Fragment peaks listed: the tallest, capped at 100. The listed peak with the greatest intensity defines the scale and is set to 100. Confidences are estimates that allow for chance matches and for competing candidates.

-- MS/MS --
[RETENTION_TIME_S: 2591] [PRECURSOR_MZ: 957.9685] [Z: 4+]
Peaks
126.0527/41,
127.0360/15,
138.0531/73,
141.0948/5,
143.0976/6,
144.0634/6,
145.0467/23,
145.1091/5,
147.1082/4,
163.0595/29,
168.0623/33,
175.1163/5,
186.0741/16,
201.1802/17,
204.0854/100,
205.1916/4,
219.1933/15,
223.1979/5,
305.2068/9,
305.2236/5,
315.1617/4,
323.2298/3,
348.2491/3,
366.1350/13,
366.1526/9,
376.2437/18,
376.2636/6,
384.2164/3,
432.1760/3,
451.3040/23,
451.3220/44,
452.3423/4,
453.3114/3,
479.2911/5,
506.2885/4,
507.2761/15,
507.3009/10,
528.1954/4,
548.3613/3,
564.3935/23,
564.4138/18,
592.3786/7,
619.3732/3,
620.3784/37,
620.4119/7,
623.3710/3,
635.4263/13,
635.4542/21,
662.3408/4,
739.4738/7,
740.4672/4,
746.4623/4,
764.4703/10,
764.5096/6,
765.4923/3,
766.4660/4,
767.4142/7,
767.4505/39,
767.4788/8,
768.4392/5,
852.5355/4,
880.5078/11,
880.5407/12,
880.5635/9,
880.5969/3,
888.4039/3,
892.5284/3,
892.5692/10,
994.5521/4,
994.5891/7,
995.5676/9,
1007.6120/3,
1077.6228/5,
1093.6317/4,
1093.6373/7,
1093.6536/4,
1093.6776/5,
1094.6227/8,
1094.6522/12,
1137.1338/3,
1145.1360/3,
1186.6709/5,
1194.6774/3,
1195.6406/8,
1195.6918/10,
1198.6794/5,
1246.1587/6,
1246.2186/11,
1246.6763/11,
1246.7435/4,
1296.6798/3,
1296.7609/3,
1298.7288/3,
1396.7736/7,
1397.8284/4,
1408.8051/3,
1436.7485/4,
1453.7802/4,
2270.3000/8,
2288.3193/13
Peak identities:
451.3220 y1+ +K[+304.2054]
564.3935 y2+ +L
764.4703 y4+ +EA
892.5284 y6+ +GA
1195.6406 y9+ +TSD
376.2437 b1+ +[+304.2054]-A
620.3784 b3+ +ML
767.4505 b4+ +F
880.5407 b5+ +I
994.5521 b6+ +N
1093.6373 b7+ +V
1194.6774 b8+ +T
1453.7802 b11+ +SDG
746.4623 y4-H2O+
1436.7485 b11-NH3+
348.2491 a1+
479.2911 a2+
592.3786 a3+
138.0531 HexNAc fragment oxonium
144.0634 HexNAc fragment oxonium
168.0623 HexNAc-2H2O oxonium
186.0741 HexNAc-H2O oxonium
204.0854 HexNAc oxonium
366.1350 HexHexNAc oxonium
528.1954 Hex2HexNAc oxonium
1246.1587 Y1++
2288.3193 Y0+
315.1617 internal-NVT
What it could be: {"[+304.2054]-AMLFINVTSDGAEALK[+304.2054] with an N-glycan of about 1541 Da, composition not settled": "good"}
Precursor neutral mass: 3827.845 Da

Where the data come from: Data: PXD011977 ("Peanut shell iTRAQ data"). Sample: Arachis hypogaea. Sample details: run type: fraction series; material: shell; extract: high-pH reversed-phase peptide fraction; itraq channels: mixed treatment conditions. Digestion enzyme: trypsin. The peptides were measured on TripleTOF 5600.